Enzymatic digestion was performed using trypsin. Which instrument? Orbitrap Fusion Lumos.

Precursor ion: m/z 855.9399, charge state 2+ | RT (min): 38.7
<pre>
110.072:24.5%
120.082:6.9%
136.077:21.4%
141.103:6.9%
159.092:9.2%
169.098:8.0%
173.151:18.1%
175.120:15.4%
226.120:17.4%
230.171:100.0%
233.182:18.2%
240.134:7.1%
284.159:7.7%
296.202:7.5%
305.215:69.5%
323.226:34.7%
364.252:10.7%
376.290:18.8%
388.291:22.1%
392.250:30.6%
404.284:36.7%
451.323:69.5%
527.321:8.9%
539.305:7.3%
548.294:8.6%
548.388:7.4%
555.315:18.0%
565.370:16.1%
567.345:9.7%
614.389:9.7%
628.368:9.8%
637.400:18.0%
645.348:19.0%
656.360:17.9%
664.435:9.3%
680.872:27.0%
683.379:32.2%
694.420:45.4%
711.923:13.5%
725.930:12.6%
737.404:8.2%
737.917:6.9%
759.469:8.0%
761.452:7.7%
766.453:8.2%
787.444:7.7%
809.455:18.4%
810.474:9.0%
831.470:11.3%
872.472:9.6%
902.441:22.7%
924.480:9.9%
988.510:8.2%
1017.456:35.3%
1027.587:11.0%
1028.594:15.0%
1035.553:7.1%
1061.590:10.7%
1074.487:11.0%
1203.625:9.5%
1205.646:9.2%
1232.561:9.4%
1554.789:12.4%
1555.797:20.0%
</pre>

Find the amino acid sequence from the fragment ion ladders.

Precursor m/z = 855.9399, charge = 2+, neutral mass = 1709.865 Da.

Reading from the C-terminal end, the y series starts at water plus a proton (19.018):
y1 451.323: +432.305 = K(+304.21)
y2 637.400: +186.077 = W
y3 694.420: +57.020 = G
y4 809.455: +115.035 = D
y5 924.480: +115.025 = D
From the last y ion up to MH+: 786.39 = a stretch of undetermined residues

With a proton (1.007) as the starting point, the b ladder from the N-terminus reads:
b1 392.250: +391.243 = S with the terminal +304.21
b2 555.315: +163.065 = Y
b3 656.360: +101.045 = T
b5 902.441: +246.081 = a gap consistent with D + M
b6 1017.456: +115.015 = D
b7 1074.487: +57.031 = G
(MH+ - H2O) less the final b ion: 618.37 = a gap consistent with K(+304.21) + W

Between the cleavages of b 656.360 and y 924.480, by the precursor mass: 131.04 = M

The peptide (tmtpro)-SYTMDDGWK(tmtpro) is the match, with a theoretical mass of 1709.858 Da.

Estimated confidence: confident
Fragment annotation: 451.323 [y1], 637.400 [y2], 694.420 [y3], 809.455 [y4], 924.480 [y5], 392.250 [b1], 555.315 [b2], 656.360 [b3], 902.441 [b5], 1017.456 [b6], 1074.487 [b7], 364.252 [a1], 527.321 [a2], 628.368 [a3], 136.077 [Y immonium], 159.092 [W immonium], 305.215 [tag ion]